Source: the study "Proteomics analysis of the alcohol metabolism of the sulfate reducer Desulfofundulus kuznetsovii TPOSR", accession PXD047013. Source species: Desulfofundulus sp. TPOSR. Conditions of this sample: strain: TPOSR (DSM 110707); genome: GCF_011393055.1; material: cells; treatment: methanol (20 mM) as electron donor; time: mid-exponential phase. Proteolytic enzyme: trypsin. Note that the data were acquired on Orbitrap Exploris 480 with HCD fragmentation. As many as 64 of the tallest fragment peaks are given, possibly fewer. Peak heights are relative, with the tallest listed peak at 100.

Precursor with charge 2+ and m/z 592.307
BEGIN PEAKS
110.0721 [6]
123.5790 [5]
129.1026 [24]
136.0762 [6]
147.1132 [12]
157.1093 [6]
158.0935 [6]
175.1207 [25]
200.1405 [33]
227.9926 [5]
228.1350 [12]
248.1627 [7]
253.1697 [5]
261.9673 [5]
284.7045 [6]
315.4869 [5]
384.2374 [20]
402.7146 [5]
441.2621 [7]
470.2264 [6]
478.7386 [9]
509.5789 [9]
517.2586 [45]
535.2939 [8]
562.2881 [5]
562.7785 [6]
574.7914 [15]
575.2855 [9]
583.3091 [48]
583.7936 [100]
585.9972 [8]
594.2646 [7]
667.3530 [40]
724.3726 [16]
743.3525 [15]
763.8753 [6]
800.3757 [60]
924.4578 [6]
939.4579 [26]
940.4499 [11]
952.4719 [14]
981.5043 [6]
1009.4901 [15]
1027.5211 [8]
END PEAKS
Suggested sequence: NIRGPEGPMGR
Confidence in the match: 99%
Mods: none
Elemental formula: C48H82N18O15S
Share of listed intensity explained: 72%
Bonds covered: 7 of 10
Observed mass: 1182.599 Da
Peptide ends: one end was not made by the enzyme
Residues whose order the peaks leave open: N1-I2, P5-E6, P8-M9
Annotated peaks: 175.1207 = y1+; 517.2586 = y5+; 743.3525 = y7+; 800.3757 = y8+; 478.7386 = y9++; 228.1350 = b2+; 384.2374 = b3+; 441.2621 = b4+; 667.3530 = b6+; 724.3726 = b7+; 952.4719 = b9+; 1009.4901 = b10+; 157.1093 = y1-H2O+; 158.0935 = y1-NH3+; 939.4579 = y9-NH3+; 470.2264 = y9-NH3++; 200.1405 = a2+; 583.3091 = prec-H2O++; 583.7936 = prec-NH3++